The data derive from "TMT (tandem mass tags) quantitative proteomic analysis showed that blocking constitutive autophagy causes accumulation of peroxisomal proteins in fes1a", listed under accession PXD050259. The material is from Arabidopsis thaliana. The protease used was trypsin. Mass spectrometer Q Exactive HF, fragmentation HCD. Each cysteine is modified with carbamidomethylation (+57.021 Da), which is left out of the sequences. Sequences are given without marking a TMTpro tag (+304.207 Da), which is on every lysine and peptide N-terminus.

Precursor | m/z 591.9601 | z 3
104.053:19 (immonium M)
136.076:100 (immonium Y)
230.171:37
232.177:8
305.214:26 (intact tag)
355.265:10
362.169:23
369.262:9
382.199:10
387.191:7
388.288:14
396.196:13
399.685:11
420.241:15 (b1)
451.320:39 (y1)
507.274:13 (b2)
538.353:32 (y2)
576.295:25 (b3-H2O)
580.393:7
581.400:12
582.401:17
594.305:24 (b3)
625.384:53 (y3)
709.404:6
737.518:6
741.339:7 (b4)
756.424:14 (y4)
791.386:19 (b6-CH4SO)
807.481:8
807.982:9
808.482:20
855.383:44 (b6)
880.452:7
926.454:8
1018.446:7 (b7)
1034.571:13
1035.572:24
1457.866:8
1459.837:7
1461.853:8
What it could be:
1) DSSM[Oxidation]GGYMSSK - high
Modified residues: oxidation on M4
Calculated mass: 1772.8570 Da
Intensity explained: 59%
Observed mass: 1772.858 Da
Order taken from the database: none